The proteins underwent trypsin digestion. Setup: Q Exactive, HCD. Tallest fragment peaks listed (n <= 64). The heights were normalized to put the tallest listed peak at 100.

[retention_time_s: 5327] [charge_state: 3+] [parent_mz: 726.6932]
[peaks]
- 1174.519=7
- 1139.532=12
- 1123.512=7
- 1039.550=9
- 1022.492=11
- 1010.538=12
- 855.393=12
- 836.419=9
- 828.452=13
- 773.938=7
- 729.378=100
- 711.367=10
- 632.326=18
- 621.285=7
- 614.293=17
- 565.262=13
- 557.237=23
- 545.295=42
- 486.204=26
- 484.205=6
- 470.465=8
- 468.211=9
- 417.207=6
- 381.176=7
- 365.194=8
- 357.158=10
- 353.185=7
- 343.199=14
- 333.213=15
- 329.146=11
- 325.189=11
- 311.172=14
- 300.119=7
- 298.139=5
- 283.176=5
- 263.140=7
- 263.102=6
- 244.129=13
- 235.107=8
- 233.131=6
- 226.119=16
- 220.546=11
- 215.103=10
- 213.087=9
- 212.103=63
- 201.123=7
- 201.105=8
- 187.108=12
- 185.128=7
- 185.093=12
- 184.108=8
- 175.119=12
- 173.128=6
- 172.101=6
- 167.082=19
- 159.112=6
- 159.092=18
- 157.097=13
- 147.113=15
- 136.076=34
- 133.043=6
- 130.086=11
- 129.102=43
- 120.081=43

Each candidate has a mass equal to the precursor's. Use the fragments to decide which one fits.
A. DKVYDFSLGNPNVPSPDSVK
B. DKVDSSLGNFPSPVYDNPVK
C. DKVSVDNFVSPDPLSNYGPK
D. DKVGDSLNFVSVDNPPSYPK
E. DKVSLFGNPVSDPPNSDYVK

Answer: A, DKVYDFSLGNPNVPSPDSVK.

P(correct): 0.99
Ion assignments: 729.378 y(7); 212.103 internal-NP; 129.102 y(1)-H2O; 120.081 imm F; 545.295 y(5); 136.076 imm Y; 167.082 internal-PS-H2O; 632.326 y(6); 226.119 b(2)-H2O; 147.113 y(1); 333.213 y(3); 311.172 internal-PNV; 343.199 b(3); 244.129 b(2); 157.097 internal-PS-CO; 828.452 y(8); 1139.532 b(10); 855.393 b(7); 187.108 internal-SV; 185.093 internal-PS; 325.189 b(3)-H2O; 130.086 y(1)-NH3; 711.367 y(7)-H2O; 213.087 internal-PD; 1039.550 y(10); 235.107 internal-FS; 365.194 y(7)^2; 184.108 internal-NP-CO; 201.123 internal-SL; 621.285 b(5); 263.140 internal-VY; 300.119 internal-SPD; 484.205 internal-PSPDS; 173.128 internal-SL-CO; 159.112 internal-SV-CO; 172.101 b(3)^2; 263.102 internal-DF